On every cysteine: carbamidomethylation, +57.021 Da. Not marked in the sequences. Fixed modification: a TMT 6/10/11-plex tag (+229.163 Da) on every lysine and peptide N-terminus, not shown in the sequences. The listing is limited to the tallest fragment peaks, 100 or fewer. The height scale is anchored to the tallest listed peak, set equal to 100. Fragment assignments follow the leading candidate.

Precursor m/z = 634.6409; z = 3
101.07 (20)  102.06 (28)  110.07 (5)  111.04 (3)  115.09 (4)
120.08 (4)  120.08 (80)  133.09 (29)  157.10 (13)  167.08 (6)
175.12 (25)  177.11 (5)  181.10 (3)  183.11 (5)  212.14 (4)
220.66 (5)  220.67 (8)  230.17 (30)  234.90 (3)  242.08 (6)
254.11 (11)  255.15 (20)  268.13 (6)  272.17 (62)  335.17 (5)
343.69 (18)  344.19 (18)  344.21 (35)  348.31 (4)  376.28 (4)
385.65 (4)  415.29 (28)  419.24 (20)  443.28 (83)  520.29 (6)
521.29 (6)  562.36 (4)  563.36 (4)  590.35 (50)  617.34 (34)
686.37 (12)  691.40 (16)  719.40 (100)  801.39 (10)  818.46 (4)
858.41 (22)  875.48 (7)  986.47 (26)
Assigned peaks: y1 +R at 175.12, y2 +P at 272.17, y3 +F at 419.24, y4 +T at 520.29, y5 +P at 617.34, b1 +N at 344.21, b2 +V at 443.28, b3 +F at 590.35, b4 +E at 719.40, b5 +V at 818.46, b6 +G at 875.48, y2-NH3 at 255.15, y6-H3PO4 at 686.37, y6-H3PO4(2+) at 343.69, y7-H3PO4 at 801.39, y8-H3PO4 at 858.41, y10-H3PO4 at 986.47, a2 at 415.29, a3 at 562.36, a4 at 691.40, internal VG at 157.10, Imm-E at 102.06, Imm-F at 120.08, tag ion at 230.17
First choice: NVFEVGAGDS[Phospho]PTFPR - 99%
Calculated monoisotopic mass: 1900.8923 Da
Backbone bonds with an ion: 11 of 14
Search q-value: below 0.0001

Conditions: Origin (species): Mus musculus. Phosphoproteomics of mouse models of neurodegeneration (CK-p25, 5XFAD, Tau P301S) in hippocampus and cortex, compared with wild-type or control mice. TMT-multiplexed peptides were enriched for phosphotyrosine, MAPK/CDK substrate motifs or global phosphopeptides. Sample details: method: TMT labelled, phosphopeptide enrichment, LC-MS/MS. Cleavage enzyme: trypsin. MS/MS fragmentation: HCD.